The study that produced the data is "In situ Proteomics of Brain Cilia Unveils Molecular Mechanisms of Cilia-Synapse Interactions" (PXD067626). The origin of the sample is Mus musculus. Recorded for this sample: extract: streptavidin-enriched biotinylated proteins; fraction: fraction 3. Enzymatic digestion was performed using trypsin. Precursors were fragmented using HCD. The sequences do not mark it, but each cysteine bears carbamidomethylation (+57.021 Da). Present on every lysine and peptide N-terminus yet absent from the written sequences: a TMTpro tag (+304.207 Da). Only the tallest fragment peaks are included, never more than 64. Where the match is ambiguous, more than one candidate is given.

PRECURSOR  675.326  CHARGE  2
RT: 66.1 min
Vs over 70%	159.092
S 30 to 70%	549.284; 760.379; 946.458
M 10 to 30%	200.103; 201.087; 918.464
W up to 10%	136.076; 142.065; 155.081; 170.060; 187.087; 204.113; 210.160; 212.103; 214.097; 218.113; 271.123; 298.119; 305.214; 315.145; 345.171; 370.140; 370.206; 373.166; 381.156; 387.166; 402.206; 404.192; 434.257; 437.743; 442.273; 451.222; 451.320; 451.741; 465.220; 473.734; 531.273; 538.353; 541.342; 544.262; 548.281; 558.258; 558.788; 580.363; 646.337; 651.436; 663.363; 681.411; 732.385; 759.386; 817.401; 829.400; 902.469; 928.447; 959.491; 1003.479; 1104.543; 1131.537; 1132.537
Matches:
#1 EDPNWWQA [99%]
Formula: C56[13C]7H85N13[15N]2O18
Theoretical neutral mass: 1348.6373 Da
Bond coverage: 6 of 7
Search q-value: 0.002
Neutral mass: 1348.637 Da
Order not shown by the fragments: Q7-A8
Matched peaks:
218.113 → y2
404.192 → y3
434.257 → b1
549.284 → b2
646.337 → b3
760.379 → b4
946.458 → b5
1132.537 → b6
200.103 → y2-H2O
201.087 → y2-NH3
387.166 → y3-NH3
531.273 → b2-H2O
928.447 → b5-H2O
732.385 → a4
918.464 → a5
1104.543 → a6
212.103 → internal PN
315.145 → internal WQ
345.171 → internal WW-CO
373.166 → internal WW
159.092 → imm W
305.214 → cleaved tag